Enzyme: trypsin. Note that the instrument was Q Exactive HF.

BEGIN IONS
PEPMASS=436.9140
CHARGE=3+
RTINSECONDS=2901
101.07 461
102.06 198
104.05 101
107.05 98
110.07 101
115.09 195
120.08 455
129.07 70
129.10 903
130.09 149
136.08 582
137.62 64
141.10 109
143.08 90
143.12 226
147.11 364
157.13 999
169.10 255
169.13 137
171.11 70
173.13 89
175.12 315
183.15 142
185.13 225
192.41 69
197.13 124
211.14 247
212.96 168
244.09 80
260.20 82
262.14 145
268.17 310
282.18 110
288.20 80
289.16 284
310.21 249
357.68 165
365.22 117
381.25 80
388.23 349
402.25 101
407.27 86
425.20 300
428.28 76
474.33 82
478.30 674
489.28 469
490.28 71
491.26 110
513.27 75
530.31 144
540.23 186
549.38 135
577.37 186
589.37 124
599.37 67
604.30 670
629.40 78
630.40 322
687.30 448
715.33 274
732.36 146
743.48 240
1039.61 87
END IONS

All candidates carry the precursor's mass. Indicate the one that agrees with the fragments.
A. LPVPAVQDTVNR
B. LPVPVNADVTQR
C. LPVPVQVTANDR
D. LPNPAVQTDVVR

A, i.e. LPVPAVQDTVNR. b and y ions with a match: 11 for A, 4 for B, 4 for C and 2 for D.

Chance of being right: 99%
Fragment annotation: 478.30 b5; 604.30 y5; 489.28 y4; 101.07 immonium Q; 388.23 y3; 175.12 y1; 268.17 VPA internal; 289.16 y2; 715.33 y6-NH3; 310.21 b3; 211.14 b2; 577.37 b6; 357.68 y6-H2O²⁺; 732.36 y6; 183.15 a2; 549.38 a6; 365.22 PVPA internal; 491.26 y9-H2O²⁺; 407.27 b4